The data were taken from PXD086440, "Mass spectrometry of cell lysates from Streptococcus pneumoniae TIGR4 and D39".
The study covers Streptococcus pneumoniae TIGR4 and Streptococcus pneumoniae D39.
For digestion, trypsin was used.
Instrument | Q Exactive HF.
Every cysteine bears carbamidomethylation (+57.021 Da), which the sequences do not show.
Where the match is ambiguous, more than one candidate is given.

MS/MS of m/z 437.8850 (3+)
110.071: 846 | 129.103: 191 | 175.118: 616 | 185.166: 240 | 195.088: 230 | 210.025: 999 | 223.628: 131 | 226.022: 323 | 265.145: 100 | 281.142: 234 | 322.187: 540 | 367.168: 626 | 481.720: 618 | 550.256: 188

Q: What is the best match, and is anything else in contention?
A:
#1 IVHGSQEDRDR | 0.99

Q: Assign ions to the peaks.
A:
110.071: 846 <immonium H> | 129.103: 191 <unassigned> | 175.118: 616 <y1> | 185.166: 240 <a2> | 195.088: 230 <HG internal> | 210.025: 999 <unassigned> | 223.628: 131 <y3^2> | 226.022: 323 <unassigned> | 265.145: 100 <unassigned> | 281.142: 234 <y4^2> | 322.187: 540 <unassigned> | 367.168: 626 <y9^3> | 481.720: 618 <y8^2> | 550.256: 188 <unassigned>